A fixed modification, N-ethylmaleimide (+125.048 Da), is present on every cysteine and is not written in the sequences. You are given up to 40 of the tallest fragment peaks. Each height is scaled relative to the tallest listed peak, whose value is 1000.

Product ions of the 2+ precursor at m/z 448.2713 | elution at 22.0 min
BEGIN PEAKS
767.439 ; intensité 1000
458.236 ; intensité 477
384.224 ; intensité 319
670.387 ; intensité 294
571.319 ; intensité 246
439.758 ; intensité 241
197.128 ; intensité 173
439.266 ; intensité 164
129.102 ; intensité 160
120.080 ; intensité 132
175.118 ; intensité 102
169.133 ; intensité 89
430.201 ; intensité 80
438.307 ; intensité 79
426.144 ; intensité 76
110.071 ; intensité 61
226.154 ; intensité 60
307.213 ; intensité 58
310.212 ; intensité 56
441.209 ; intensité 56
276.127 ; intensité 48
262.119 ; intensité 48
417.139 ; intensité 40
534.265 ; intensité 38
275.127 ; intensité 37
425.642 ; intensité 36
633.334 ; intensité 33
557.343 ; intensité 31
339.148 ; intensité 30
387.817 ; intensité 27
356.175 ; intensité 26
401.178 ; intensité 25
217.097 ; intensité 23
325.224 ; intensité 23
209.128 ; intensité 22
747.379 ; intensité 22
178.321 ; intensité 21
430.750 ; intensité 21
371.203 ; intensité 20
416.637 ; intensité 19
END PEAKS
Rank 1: KPVIPGER, near certain, 99%
Theoretical neutral mass: 894.5287 Da | Precursor error: -0.7 ppm | Cleavages seen: 5 of 7 | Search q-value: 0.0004 | Stretches of unproven order: P5-E7
Peaks accounted for: internal PV-28 = 169.133, y1 = 175.118, internal PV = 197.128, b2-17 = 209.128, b2 = 226.154, b3-18 = 307.213, internal PVI = 310.212, b3 = 325.224, y7^2 = 384.224, b4 = 438.307, parent-18^2 = 439.266, parent-17^2 = 439.758, y4-17 = 441.209, y4 = 458.236, y5 = 571.319, y6 = 670.387, y7 = 767.439

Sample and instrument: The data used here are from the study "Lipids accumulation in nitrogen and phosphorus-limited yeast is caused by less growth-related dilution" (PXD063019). Species in the dataset: Yarrowia lipolytica and Rhodotorula toruloides. The sample: strain: IFO0880; material: cells; method: label-free data-dependent acquisition, Orbitrap Fusion Lumos. The protease used was trypsin. The method of fragmentation was HCD.